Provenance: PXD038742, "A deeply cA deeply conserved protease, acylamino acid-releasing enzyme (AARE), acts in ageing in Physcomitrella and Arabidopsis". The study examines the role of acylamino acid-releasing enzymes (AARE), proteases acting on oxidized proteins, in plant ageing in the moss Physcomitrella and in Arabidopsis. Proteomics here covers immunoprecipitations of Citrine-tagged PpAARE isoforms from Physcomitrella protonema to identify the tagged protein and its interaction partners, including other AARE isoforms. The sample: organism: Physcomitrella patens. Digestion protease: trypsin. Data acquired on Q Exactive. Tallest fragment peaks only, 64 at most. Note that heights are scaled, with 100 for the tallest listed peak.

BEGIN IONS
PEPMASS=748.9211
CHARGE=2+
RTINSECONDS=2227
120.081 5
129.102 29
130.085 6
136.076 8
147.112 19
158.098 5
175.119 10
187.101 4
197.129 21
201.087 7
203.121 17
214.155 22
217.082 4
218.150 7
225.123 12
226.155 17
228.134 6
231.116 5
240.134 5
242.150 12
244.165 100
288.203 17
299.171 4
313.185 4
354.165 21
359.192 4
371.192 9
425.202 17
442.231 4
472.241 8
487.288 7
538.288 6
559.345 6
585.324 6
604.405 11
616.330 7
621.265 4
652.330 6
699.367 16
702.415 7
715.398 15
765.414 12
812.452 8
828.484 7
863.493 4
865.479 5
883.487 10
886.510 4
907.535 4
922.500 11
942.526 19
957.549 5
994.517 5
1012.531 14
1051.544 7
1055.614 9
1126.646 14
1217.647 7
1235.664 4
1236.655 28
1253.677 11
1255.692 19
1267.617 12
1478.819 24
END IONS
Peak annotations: {"147.11": "y1 +K", "244.17": "y2 +P", "359.19": "y3 +D", "487.29": "y4 +K", "616.33": "y5 +E", "715.40": "y6 +V", "828.48": "y7 +I", "942.53": "y8 +N", "1055.61": "y9 +L", "1126.65": "y10 +A", "1255.69": "y11 +E", "242.15": "b2 +QL", "371.19": "b3 +E", "442.23": "b4 +A", "1253.68": "b11", "129.10": "y1-18", "130.09": "y1-17", "226.16": "y2-18", "225.12": "b2-17", "354.17": "b3-17", "425.20": "b4-17", "538.29": "b5-17", "652.33": "b6-17", "765.41": "b7-17", "863.49": "b8-18", "1235.66": "b11-18", "1236.66": "b11-17", "214.16": "a2", "201.09": "EA internal", "228.13": "LN internal", "299.17": "ALN internal", "472.24": "VEKD internal"}
Peptide call: QLEALNIVEKDPK
Confidence: 0.99
Modified residues: none
Chemical formula: C66H113N17O22
Theoretical neutral mass: 1495.8246 Da
Mass error: +2.0 ppm
Order not shown by the fragments: Q1-L2
Probably co-isolated: MVSEEGYTVVDIR (2+), giving y1 175.12, b2 231.12, y2 288.20, y6 702.42, y7 865.48, y8 922.50, y9 1051.54, y11 1267.62